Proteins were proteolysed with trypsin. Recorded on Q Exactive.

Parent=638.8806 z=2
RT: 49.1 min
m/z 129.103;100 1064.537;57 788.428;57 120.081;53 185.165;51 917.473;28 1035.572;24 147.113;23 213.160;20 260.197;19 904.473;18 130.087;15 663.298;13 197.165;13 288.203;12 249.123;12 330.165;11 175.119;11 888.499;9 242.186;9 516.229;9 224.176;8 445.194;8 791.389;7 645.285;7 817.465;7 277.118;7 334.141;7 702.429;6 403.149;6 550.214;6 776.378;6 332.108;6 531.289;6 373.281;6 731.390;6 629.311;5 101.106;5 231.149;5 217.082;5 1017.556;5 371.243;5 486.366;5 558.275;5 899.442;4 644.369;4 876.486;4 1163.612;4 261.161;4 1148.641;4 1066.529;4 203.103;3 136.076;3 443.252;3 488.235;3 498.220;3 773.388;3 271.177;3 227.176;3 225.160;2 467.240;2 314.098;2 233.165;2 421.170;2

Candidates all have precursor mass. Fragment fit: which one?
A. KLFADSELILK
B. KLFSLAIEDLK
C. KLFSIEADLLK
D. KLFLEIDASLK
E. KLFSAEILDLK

Choose A, KLFADSELILK.

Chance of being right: 99%
Peak annotations: 101.11 = a1, 120.08 = imm F, 129.10 = y1-H2O, 130.09 = y1-NH3, 147.11 = y1, 224.18 = b2-H2O, 225.16 = b2-NH3, 242.19 = b2, 260.20 = y2, 314.10 = internal-DSE-H2O, 330.17 = internal-SEL, 332.11 = internal-DSE, 334.14 = internal-FAD, 371.24 = b3-H2O, 373.28 = y3, 421.17 = internal-FADS, 443.25 = internal-SELI, 445.19 = internal-DSEL, 486.37 = y4, 702.43 = y6, 773.39 = b7-H2O, 791.39 = b7, 817.47 = y7, 876.49 = a8, 888.50 = y8, 904.47 = b8, 1017.56 = b9, 1035.57 = y9, 1148.64 = y10
Probably mixed in: IVFEGSLNELR (2+, m/z 638.85): 175.12 = y1, 213.16 = b2, 288.20 = y2, 531.29 = y4, 644.37 = y5, 788.43 = y7, 1064.54 = y9